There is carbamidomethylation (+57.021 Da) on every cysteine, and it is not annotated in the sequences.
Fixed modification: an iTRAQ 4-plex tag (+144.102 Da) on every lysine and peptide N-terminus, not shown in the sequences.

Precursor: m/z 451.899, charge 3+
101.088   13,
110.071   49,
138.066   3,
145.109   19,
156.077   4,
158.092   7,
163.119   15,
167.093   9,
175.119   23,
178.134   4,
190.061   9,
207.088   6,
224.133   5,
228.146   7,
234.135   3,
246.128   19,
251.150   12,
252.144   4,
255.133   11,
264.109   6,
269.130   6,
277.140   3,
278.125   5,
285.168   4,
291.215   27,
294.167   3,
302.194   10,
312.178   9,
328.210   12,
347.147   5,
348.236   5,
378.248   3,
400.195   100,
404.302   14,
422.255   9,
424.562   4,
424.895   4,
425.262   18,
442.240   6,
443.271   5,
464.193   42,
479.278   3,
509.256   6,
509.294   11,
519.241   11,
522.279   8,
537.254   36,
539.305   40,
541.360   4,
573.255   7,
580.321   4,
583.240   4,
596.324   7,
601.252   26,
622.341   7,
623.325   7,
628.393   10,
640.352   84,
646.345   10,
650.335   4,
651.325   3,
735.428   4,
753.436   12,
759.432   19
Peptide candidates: {"M(+15.99)GDHLTNLHR": "99%"}
Modifications: oxidation on M1
Calculated monoisotopic mass: 1352.6741 Da
Backbone bonds with an ion: 7 of 9
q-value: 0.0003
Protein: Ferritin light chain (FTL, P02792)
Protein positions: 145-154
Species: Homo sapiens
Observed mass: 1352.675 Da
Peak assignments:
175.119  y1+
312.178  y2+
425.262  y3+
539.305  y4+
640.352  y5+
753.436  y6+
464.193  b3+
601.252  b4+
158.092  y1-NH3+
294.167  y2-H2O+
522.279  y4-NH3+
622.341  y5-H2O+
623.325  y5-NH3+
735.428  y6-H2O+
285.168  b2-CH4SO+
400.195  b3-CH4SO+
537.254  b4-CH4SO+
583.240  b4-H2O+
650.335  b5-CH4SO+
573.255  a4+
251.150  int HL
110.071  imm. H
145.109  cleaved tag

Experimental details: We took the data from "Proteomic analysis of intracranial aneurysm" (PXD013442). The sample under study is from Homo sapiens. Conditions of this sample: material: brain vessel tissue; groups in itraq mix: control and three intracranial aneurysm subgroups (pooled). Digested with trypsin. Instrument: LTQ Orbitrap, HCD.